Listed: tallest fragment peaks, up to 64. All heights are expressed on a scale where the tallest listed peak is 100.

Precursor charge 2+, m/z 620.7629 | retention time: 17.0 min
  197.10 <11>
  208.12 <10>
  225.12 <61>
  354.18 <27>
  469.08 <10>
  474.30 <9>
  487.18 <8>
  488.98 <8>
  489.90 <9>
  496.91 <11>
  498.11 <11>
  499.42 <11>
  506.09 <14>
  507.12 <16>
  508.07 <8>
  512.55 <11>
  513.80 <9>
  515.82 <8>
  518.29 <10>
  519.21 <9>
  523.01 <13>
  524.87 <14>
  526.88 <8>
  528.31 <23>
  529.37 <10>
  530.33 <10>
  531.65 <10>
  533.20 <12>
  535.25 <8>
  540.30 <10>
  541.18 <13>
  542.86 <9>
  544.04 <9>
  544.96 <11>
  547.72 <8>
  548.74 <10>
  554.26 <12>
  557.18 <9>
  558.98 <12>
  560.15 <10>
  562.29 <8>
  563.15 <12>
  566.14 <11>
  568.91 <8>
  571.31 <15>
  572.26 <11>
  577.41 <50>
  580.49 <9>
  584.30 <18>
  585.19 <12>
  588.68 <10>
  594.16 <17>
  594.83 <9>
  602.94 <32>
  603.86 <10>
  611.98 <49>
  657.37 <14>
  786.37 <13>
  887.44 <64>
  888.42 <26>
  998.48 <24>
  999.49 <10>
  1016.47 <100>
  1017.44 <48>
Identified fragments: 528.31 (y4+), 657.37 (y5+), 786.37 (y6+), 887.44 (y7+), 1016.47 (y8+), 577.41 (y9++), 225.12 (b2+), 354.18 (b3+), 584.30 (b5+), 998.48 (y8-H2O+), 197.10 (a2+), 611.98 (prec-H2O++), 529.37 (y4+ isotope), 888.42 (y7+ isotope), 1017.44 (y8+ isotope)
Candidate peptides:
1. SHETEEHSER - very high
Mods: none
Calculated mass: 1239.5116 Da
Mass error: -0.3 ppm
Matched intensity: 50%
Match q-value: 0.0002
Residues the ladder does not order: H7-R10

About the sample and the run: Recorded for this sample: organism: enrichment culture (Acetobacterium wieringae and Comamonas sp.); material: cells; medium: H2/bicarbonate minimal medium; treatment: no isoprene; time: 10 days. The peptides result from digestion with trypsin. The instrument in this experiment was Orbitrap Fusion Lumos; ions were fragmented by HCD. Fragment tolerance: 0.5 m/z.